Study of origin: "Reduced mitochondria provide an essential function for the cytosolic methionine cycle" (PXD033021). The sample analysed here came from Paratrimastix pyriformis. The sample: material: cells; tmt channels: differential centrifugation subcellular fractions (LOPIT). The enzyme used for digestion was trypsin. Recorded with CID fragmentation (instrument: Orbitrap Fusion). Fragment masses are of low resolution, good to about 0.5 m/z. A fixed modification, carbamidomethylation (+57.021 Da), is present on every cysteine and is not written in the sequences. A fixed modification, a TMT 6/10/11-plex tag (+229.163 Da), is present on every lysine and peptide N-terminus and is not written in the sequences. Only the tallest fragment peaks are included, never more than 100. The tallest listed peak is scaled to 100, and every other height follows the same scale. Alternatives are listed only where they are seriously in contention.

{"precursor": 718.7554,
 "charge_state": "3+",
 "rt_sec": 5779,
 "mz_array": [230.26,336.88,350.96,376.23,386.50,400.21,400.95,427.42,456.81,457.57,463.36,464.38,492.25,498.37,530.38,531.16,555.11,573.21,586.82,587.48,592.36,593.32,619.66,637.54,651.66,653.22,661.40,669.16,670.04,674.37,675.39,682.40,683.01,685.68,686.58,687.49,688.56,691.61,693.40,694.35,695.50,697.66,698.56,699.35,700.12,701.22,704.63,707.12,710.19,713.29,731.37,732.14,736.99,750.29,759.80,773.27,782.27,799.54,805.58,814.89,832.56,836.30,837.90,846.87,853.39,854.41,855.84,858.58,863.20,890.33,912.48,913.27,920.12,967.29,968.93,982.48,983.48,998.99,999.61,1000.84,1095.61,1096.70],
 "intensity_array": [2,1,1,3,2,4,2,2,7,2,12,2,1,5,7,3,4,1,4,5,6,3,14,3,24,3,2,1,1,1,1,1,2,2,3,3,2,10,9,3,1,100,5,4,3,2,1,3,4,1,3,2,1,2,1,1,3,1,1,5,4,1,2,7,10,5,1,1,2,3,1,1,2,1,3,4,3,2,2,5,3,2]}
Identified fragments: 376.23 [y1] | 456.81 [b4++] | 463.36 [y2] | 464.38 [y2 iso1] | 530.38 [b5++] | 586.82 [b6++] | 587.48 [b1] | 592.36 [y3] | 593.32 [y3 iso1] | 651.66 [b7++] | 693.40 [y4] | 694.35 [y4 iso1] | 731.37 [b8++] | 853.39 [y5] | 854.41 [y5 iso1] | 982.48 [y6] | 983.48 [y6 iso1] | 1095.61 [y7] | 1096.70 [y7 iso1]
Likeliest peptide: KIVLM[+15.9949]LECTESK (0.99)
Mods: oxidation on M5; Share of listed intensity explained: 31%; Cleavages seen: 9 of 11; Stretches of unproven order: I2-L4